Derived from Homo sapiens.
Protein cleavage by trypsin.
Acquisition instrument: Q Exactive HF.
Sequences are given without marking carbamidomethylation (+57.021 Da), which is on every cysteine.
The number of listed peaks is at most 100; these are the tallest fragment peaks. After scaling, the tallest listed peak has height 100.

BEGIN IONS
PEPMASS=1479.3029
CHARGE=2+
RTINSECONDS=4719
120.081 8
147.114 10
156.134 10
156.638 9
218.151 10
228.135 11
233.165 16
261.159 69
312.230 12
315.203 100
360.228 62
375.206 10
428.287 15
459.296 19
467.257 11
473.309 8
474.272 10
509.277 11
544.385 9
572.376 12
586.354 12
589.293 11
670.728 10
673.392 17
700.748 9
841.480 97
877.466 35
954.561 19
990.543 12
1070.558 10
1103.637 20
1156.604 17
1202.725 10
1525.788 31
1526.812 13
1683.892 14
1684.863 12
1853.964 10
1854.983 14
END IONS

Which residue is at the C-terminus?
The residue is lysine (K).

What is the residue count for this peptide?
30 amino acid residues.

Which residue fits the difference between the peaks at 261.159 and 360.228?
They sit 99.069 apart, and that matches valine (V) (residue mass 99.068).

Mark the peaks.
y1 +K (147.114) | y2 +A (218.151) | y3 +P (315.203) | y4 +L (428.287) | y6 +AS (586.354) | y7 +S (673.392) | y9 +PA (841.480) | y10 +L (954.561) | y12 +SD (1156.604) | y18 (1683.892) | b2 +FL (261.159) | b3 +V (360.228) | b4 +V (459.296) | b5 +L (572.376) | a2 (233.165) | a5 (544.385) | int. LN (228.135) | int. LVV (312.230) | int. VLNF (474.272) | imm F (120.081)

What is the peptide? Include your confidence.
FLVVLNFGDVGLSAGLQASDLPASASLPAK [high, 99%]

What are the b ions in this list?
b2, b3, b4 and b5.